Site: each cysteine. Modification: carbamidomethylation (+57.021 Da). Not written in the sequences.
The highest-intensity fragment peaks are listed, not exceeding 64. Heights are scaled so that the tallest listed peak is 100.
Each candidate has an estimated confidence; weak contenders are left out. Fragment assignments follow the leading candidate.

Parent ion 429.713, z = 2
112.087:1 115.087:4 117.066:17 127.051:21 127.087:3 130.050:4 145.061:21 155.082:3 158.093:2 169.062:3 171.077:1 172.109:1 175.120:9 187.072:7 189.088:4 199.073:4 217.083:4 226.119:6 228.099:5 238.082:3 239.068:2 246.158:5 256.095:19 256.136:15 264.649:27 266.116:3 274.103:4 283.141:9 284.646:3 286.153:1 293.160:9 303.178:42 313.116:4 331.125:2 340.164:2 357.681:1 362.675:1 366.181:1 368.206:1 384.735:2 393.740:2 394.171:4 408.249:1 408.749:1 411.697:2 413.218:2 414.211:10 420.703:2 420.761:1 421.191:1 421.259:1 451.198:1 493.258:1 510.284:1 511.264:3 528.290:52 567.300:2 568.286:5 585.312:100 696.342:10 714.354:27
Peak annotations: y1 (175.120), y2 (246.158), y3 (303.178), y5 (528.290), y5 2+ (264.649), y6 (585.312), y6 2+ (293.160), y7 (714.354), y7 2+ (357.681), b2 (145.061), b3 (274.103), b4 (331.125), y1-NH3 (158.093), y3-NH3 (286.153), y4-NH3 (414.211), y5-NH3 (511.264), y5-NH3 2+ (256.136), y6-NH3 (568.286), y6-NH3 2+ (284.646), y7-H2O (696.342), b2-H2O (127.051), b3-H2O (256.095), b4-H2O (313.116), a2 (117.066), prec-H2O 2+ (420.703), prec-NH3 2+ (421.191), int. GP-CO (127.087), int. GP (155.082), int. EG-H2O (169.062), int. EG (187.072), int. SE-CO (189.088), int. SE-H2O (199.073), int. SE (217.083), int. PQ (226.119), int. GPQ (283.141), int. GPQG (340.164), imm R-NH3 (112.087)
Peptide matches:
1. GSEGPQGAR (strong)
PTMs: none | Elemental formula: C33H55N13O14 | Monoisotopic mass: 857.3991 Da | Cleavages seen: 6 of 8 | Neutral mass: 857.411 Da

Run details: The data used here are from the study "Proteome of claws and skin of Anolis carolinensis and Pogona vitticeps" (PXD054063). The study covers Anolis carolinensis and Pogona vitticeps. Conditions of this sample: material: back skin. Protein digestion was performed with trypsin. The instrument was Orbitrap Exploris 480, and the fragmentation method was HCD.